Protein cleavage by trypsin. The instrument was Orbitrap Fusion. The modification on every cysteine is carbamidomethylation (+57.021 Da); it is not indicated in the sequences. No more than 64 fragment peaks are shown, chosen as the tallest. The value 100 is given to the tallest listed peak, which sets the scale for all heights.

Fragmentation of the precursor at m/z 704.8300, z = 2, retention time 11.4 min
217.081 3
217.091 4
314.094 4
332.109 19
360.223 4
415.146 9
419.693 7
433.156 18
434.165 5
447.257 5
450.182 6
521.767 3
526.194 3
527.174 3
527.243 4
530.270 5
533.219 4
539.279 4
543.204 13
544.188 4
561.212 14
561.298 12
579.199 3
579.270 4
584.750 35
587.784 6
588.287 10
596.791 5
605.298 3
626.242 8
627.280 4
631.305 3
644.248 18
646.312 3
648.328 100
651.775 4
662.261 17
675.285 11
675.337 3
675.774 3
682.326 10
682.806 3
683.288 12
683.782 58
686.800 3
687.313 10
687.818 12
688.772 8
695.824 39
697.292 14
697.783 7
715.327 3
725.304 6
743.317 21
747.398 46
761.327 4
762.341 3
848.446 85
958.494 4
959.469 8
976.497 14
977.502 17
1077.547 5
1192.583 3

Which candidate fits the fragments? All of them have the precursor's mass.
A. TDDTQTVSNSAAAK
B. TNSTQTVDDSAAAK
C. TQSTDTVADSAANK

A
Matched ions (b and y): 17 for A, 2 for B and 2 for C.

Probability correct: 99%
Interpreted peaks:
217.081: b2
314.094: b3-H2O
332.109: b3
360.223: y4
415.146: b4-H2O
433.156: b4
447.257: y5
530.270: y11-H2O++
533.219: a5
539.279: y11++
543.204: b5-H2O
544.188: b5-NH3
561.212: b5
561.298: y6
587.784: y12-H2O++
588.287: y12-NH3++
596.791: y12++
631.305: y7-NH3
644.248: b6-H2O
648.328: y7
662.261: b6
695.824: p-H2O++
743.317: b7-H2O
747.398: y8
761.327: b7
848.446: y9
958.494: y10-H2O
959.469: y10-NH3
976.497: y10
977.502: y10 isotope
1077.547: y11
1192.583: y12